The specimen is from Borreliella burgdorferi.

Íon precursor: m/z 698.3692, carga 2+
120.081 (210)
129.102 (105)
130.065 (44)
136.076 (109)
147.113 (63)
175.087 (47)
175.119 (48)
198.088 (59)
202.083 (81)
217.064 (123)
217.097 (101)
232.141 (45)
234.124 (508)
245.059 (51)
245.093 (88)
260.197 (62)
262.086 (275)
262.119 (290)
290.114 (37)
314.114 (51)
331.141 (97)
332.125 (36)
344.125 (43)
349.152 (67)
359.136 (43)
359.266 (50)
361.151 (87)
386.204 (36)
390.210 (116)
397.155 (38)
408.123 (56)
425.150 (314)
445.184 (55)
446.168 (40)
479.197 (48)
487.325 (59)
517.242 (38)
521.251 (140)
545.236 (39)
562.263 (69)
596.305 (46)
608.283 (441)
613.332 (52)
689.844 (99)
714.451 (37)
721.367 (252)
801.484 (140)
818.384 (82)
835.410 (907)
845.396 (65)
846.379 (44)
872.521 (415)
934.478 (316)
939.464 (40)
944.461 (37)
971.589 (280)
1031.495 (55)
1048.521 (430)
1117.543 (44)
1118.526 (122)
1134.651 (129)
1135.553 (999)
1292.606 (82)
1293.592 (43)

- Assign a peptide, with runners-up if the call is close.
  M(ox)NYVASNIQVLK [very strong]

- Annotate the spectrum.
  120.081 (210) ?
129.102 (105) y1-H2O
130.065 (44) ?
136.076 (109) Imm-Y
147.113 (63) y1
175.087 (47) ?
175.119 (48) ?
198.088 (59) b2-CH4SO
202.083 (81) ?
217.064 (123) ?
217.097 (101) ?
232.141 (45) ?
234.124 (508) ?
245.059 (51) b2-NH3
245.093 (88) ?
260.197 (62) y2
262.086 (275) b2
262.119 (290) ?
290.114 (37) ?
314.114 (51) ?
331.141 (97) ?
332.125 (36) ?
344.125 (43) ?
349.152 (67) ?
359.136 (43) ?
359.266 (50) y3
361.151 (87) b3-CH4SO
386.204 (36) int. ASNI
390.210 (116) ?
397.155 (38) a3
408.123 (56) b3-NH3
425.150 (314) b3
445.184 (55) ?
446.168 (40) ?
479.197 (48) ?
487.325 (59) y4
517.242 (38) ?
521.251 (140) ?
545.236 (39) ?
562.263 (69) ?
596.305 (46) ?
608.283 (441) ?
613.332 (52) ?
689.844 (99) ?
714.451 (37) y6
721.367 (252) ?
801.484 (140) y7
818.384 (82) ?
835.410 (907) ?
845.396 (65) ?
846.379 (44) ?
872.521 (415) y8
934.478 (316) ?
939.464 (40) ?
944.461 (37) ?
971.589 (280) y9
1031.495 (55) ?
1048.521 (430) ?
1117.543 (44) ?
1118.526 (122) b10-H2O
1134.651 (129) y10
1135.553 (999) ?
1292.606 (82) ?
1293.592 (43) ?

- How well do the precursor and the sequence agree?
  With a calculated m/z of 698.3687, the error comes to +0.8 ppm.

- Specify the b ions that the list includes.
  b2 and b3.